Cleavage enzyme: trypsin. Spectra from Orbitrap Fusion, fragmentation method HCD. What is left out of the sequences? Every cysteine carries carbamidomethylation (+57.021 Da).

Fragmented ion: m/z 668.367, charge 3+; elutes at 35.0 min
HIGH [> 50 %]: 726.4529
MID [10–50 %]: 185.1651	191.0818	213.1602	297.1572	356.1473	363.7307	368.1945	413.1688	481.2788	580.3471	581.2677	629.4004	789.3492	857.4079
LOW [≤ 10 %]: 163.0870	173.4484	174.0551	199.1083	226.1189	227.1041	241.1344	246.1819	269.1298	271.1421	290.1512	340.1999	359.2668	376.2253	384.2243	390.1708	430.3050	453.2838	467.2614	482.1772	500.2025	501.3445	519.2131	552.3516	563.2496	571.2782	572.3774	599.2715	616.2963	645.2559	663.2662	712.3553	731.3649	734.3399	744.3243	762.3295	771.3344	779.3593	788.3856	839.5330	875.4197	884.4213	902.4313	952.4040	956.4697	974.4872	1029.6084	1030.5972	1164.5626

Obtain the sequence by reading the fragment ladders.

Precursor neutral mass is 2002.079 Da (m/z 668.367, charge state 3+).

From the C-terminus, the y series, with water plus one proton (19.018) as its origin:
y2 246.1819: +227.1641 = possibly K + V (order not shown)
y3 359.2668: +113.0849 = L/I
y4 430.3050: +71.0382 = A
y5 501.3445: +71.0395 = A
y6 572.3774: +71.0329 = A
y7 629.4004: +57.0230 = G
y8 726.4529: +97.0525 = P
y9 839.5330: +113.0801 = L/I
y10 1029.6084: +190.0754 = W(+3.99)
Delta (MH+ - last y): 973.48 = residues left unassigned

Start at 1.007 (a proton) and follow the b series from the N-terminus:
b2 213.1602: +212.1529 = possibly L/I + V (order not shown)
b3 376.2253: +163.0651 = Y
b(n) 731.3649: +355.1396 = residues left unassigned
b(n) 788.3856: +57.0207 = G
b(n) 875.4197: +87.0341 = S
b(n) 974.4872: +99.0675 = V
b(n) 1164.5626: +190.0754 = W(+3.99)

From these steps alone: [gap 212.1529]Y[gap 355.1396]GSVW(kyn)LPGAAAL[gap 227.1641]. Any L could be I.

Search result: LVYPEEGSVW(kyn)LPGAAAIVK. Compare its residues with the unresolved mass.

The gap of 212.1529 is LV, calculated 212.152.
The gap of 355.1396 is PEE, calculated 355.138.
The gap of 227.1641 is VK, calculated 227.163.
Total: 2002.078 Da calculated, 2002.079 Da from the precursor.

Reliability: 90%
What each peak is: y8 726.4529, y8^2 363.7307, internal PGAAA 368.1945, internal PGAAAI 481.2788, a2 185.1651, b2 213.1602, y7 629.4004, internal PEE 356.1473, internal PGAA 297.1572, internal PEEG 413.1688, b8-H2O 857.4079, b8 875.4197, internal PGA 226.1189, internal PE 227.1041, y9 839.5330, internal PEEGS 500.2025, y2 246.1819, internal PEEGSV 599.2715, y3 359.2668, y4 430.3050, internal GAAA 271.1421, y6 572.3774, internal YPEE 519.2131, b9-H2O 956.4697, y5 501.3445, y10 1029.6084, internal VW(kyn) 290.1512, b6 731.3649, b3 376.2253, b9 974.4872, b10 1164.5626, internal PE-CO 199.1083, internal YPE 390.1708, b7 788.3856